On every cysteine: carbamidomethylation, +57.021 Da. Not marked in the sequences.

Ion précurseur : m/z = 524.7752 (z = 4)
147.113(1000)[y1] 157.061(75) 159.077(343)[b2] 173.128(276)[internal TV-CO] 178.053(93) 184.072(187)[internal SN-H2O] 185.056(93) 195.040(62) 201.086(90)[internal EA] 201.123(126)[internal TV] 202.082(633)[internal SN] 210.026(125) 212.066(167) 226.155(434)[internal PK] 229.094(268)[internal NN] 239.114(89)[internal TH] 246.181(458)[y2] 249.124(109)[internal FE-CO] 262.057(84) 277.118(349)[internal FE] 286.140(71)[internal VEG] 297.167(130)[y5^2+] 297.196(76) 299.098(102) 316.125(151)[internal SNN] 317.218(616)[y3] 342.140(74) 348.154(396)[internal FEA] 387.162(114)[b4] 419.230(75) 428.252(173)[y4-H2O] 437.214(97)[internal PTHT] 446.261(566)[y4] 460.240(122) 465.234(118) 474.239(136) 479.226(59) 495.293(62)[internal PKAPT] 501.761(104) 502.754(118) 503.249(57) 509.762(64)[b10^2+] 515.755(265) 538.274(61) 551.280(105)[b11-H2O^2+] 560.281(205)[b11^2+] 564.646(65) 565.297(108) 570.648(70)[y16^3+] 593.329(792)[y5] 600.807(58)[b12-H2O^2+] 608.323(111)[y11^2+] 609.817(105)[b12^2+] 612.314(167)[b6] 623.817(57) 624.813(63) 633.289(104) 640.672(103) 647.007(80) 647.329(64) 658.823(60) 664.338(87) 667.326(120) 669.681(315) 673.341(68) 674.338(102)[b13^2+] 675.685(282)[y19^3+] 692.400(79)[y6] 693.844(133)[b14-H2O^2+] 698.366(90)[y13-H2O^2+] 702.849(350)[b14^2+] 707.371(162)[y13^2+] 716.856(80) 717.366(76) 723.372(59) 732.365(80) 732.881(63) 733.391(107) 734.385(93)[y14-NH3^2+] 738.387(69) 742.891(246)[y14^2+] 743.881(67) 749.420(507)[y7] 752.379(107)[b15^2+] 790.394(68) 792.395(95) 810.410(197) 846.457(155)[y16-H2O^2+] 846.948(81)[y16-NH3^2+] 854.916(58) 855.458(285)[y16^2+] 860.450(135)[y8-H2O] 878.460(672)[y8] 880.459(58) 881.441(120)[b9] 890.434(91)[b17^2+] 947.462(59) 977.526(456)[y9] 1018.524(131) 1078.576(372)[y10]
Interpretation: ASNNPKAPTHTVEGVFEAVK
Conf.: firm, 99%
Molecular formula: C92H146N26O30; Calculated mass: 2095.0698 Da; Intensity explained: 74%; Bonds covered: 16 of 19; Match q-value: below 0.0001; Species: Leishmania tarentolae; Residues whose order the peaks leave open: P5-K6, P8-T9

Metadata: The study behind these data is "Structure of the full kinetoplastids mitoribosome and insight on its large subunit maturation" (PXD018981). Species in the dataset: Leishmania tarentolae and Trypanosoma cruzi cruzi. Proteolysis was carried out with trypsin. The fragmentation method was HCD, and the measurements were made on Q Exactive.